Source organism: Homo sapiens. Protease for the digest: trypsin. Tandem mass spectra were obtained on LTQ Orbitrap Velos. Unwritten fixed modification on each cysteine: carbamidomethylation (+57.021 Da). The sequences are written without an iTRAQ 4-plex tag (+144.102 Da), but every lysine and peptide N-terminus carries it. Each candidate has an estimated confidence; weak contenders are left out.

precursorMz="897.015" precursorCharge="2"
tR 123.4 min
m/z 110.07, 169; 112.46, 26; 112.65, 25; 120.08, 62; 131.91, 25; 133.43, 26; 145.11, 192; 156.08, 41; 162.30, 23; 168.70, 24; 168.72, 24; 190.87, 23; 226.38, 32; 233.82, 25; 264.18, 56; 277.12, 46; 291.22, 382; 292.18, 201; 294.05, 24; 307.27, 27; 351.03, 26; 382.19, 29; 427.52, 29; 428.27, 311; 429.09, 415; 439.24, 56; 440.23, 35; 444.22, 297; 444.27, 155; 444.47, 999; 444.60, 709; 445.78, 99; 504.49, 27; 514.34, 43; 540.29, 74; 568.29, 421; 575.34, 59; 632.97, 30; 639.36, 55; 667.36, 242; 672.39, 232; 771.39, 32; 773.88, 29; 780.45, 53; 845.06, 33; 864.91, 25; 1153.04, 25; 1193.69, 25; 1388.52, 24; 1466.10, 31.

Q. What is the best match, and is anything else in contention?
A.
#1 FFEVILIDPFHK 0.99

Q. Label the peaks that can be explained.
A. 110.07: imm(H), 120.08: imm(F), 145.11: whole tag, 264.18: a1, 291.22: y1, 292.18: b1, 382.19: int. PFH, 428.27: y2, 439.24: b2, 540.29: a3, 568.29: b3, 575.34: y3, 667.36: b4, 672.39: y4, 780.45: b5

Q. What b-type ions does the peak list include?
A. b1, b2, b3, b4 and b5.